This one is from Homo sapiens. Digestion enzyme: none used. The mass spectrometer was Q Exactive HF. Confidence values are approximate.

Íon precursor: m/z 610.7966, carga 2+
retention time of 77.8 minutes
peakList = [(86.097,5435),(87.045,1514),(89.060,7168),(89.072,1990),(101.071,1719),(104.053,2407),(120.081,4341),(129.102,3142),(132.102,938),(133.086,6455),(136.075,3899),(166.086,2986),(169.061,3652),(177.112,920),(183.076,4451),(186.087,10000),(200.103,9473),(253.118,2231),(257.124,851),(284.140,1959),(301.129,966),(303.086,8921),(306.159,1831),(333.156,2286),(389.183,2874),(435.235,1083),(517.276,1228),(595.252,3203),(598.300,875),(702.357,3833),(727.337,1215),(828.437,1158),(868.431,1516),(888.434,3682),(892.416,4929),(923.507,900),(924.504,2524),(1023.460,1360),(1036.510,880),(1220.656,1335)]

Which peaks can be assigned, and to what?
389.18	y3 +PWS
517.28	y4 +K
702.36	y6 +GQ
888.43	y7 +W
186.09	b2 +GQ
333.16	b3 +F
169.06	b2-NH3
101.07	immonium Q
120.08	immonium F

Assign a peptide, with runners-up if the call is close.
- GQFWGQKPWS: almost certain

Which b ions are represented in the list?
b2 and b3.

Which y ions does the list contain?
y3, y4, y6 and y7.

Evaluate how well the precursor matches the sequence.
Referenced to the computed m/z of 610.7960, the error is +1.0 ppm.

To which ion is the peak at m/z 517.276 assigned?
The signal at m/z 517.276 corresponds to y4, namely the last 4 residues (KPWS), charge 1+.